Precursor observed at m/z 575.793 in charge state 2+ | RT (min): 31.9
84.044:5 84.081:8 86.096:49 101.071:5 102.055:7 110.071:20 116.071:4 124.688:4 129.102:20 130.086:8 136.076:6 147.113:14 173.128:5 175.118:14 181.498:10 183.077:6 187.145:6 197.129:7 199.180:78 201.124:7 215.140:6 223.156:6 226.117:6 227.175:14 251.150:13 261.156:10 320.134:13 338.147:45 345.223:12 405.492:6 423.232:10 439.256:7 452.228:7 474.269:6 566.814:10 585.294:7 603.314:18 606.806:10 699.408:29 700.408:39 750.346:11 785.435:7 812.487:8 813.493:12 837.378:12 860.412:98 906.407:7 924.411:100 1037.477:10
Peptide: LLSSM(ox)EELGR (prob. 50%) / LISSM(ox)EELGR (prob. 50%)
Measured neutral mass: 1149.571 Da
Ions assigned (top candidate):
mz,ion
924.411,y8
860.412,y8-CH4SO
199.180,a2
86.096,immonium L/I
603.314,y5
175.118,y1
227.175,b2
345.223,y3
837.378,y7
750.346,y6
1037.477,y9
906.407,y8-H2O
585.294,y5-H2O
102.055,immonium E
201.124,internal LS
474.269,y4
84.044,immonium E-H2O
173.128,internal LS-CO

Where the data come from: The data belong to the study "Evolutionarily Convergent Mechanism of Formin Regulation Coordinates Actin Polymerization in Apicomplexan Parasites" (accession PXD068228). The sample under study is from Toxoplasma gondii ME49. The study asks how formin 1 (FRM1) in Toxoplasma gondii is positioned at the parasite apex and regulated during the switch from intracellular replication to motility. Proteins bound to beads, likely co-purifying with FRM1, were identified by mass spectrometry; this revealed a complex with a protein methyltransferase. Proteins were cut into peptides with trypsin. Acquired on Orbitrap Eclipse.